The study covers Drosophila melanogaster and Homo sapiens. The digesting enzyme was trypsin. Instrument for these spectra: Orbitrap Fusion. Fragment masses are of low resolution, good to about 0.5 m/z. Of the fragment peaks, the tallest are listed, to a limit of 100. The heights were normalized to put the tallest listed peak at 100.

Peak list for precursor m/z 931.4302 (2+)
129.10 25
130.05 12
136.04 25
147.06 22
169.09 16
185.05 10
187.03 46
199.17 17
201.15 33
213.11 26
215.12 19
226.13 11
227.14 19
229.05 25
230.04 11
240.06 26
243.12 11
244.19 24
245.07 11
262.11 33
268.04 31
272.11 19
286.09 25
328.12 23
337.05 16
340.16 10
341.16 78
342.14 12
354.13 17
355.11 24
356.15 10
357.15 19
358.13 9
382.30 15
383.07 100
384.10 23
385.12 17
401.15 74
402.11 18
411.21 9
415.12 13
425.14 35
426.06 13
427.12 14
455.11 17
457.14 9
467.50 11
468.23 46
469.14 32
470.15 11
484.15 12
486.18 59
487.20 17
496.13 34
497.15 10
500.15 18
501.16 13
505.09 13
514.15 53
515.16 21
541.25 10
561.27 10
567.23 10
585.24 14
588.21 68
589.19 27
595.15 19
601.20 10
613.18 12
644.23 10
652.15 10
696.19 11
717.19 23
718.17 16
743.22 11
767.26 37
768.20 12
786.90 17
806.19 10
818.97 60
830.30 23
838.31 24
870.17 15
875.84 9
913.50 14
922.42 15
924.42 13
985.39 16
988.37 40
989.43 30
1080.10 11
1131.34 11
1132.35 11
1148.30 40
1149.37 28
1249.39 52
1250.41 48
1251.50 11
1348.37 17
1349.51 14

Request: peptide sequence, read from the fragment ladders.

The neutral mass of the precursor (m/z 931.4302, 2+) is 1860.846 Da.

y series, read from the C-terminus, beginning at water plus a proton (19.018):
y1 147.06: +128.04 = K/Q
y2 262.11: +115.05 = D
y3 425.14: +163.03 = Y
y4 588.21: +163.07 = Y
y5 717.19: +128.98 = E
y6 830.30: +113.11 = L/I
y8 988.37: +158.07 = a gap (could be A + S, or G + T, in either order)
y9 1148.30: +159.93 = C(+57.02)
y10 1249.39: +101.09 = T
Gap from the last y ion to MH+: 612.46 = a gap, not read here

For the b series, read from the N-terminus and start from a proton (1.007):
b 187.03: +186.02 = a gap (could be W, or A + D, or E + G, or S + V, in either order)
b 286.09: +99.06 = V
b 401.15: +115.06 = D
b 514.15: +113.00 = L/I
b 613.18: +99.03 = V

These steps get as far as {186.02}VDLVTC(cam){158.07}LEYYD(K/Q), leaving the gaps open. Mass does not tell L from I, so L stands for either.

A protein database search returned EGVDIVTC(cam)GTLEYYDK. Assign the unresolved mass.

EG weighs 186.064, for the gap of 186.02.
GT weighs 158.069, for the gap of 158.07.
The whole peptide comes to 1860.845 Da, against 1860.846 measured.

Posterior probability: 99%
Peak assignments: 147.06: y1 +K; 262.11: y2 +D; 425.14: y3 +Y; 588.21: y4 +Y; 717.19: y5 +E; 830.30: y6 +L; 988.37: y8 +GT; 1148.30: y9 +C(cam); 1249.39: y10 +T; 838.31: y14++; 187.03: b2 +EG; 286.09: b3 +V; 401.15: b4 +D; 514.15: b5 +I; 613.18: b6 +V; 169.09: b2-H2O; 268.04: b3-H2O; 383.07: b4-H2O; 496.13: b5-H2O; 486.18: a5; 585.24: a6; 922.42: parent-H2O++; 136.04: Imm-Y; 384.10: b4-H2O M+1; 402.11: b4 M+1; 426.06: y3 M+1; 497.15: b5-H2O M+1; 515.16: b5 M+1; 589.19: y4 M+1; 989.43: y8 M+1; 1149.37: y9 M+1; 1250.41: y10 M+1